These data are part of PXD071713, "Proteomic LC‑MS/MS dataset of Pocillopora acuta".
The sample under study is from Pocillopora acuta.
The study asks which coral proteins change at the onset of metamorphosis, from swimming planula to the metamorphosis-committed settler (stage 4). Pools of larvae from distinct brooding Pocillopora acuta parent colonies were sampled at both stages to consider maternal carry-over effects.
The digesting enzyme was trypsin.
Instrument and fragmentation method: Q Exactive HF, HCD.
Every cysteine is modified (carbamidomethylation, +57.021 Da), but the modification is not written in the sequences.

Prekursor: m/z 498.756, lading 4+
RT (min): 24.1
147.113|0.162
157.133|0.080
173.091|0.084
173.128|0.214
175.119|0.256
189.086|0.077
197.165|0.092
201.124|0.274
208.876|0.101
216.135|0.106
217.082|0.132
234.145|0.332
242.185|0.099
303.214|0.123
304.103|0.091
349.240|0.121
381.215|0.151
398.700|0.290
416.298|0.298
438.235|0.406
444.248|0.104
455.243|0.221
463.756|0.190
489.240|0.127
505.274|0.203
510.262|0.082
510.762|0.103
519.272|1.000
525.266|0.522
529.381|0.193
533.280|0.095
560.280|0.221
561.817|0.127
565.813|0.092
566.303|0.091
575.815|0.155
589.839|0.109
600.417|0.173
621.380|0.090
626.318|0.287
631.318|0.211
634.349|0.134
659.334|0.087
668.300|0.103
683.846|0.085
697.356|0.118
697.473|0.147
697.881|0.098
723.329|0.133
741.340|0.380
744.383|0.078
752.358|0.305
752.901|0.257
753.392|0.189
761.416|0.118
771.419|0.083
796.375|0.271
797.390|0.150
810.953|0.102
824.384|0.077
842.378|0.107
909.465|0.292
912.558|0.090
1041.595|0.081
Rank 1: KISDASGHLQITDTSGFSK, probability 0.60; alternatively KLSDASGHLQITDTSGFSK, probability 0.40
I/L variants: identical fragment masses.
Measured neutral mass: 1990.995 Da
Annotated peaks (top candidate): b10^2 (519.272), y5 (525.266), y4 (438.235), y7 (741.340), y2 (234.145), b9 (909.465), b8^2 (398.700), y6 (626.318), IS internal (201.124), b9^2 (455.243), IS-28 internal (173.128), y1 (147.113), b11^2 (575.815), y3 (381.215), b16-18^2 (797.390), y7-18 (723.329), TD internal (217.082), y8 (842.378), y2-18 (216.135), b4 (444.248), b10-17^2 (510.762), b2 (242.185), b7 (659.334), b13^2 (683.846), b10-18^2 (510.262), TS internal (189.086), y8-18 (824.384)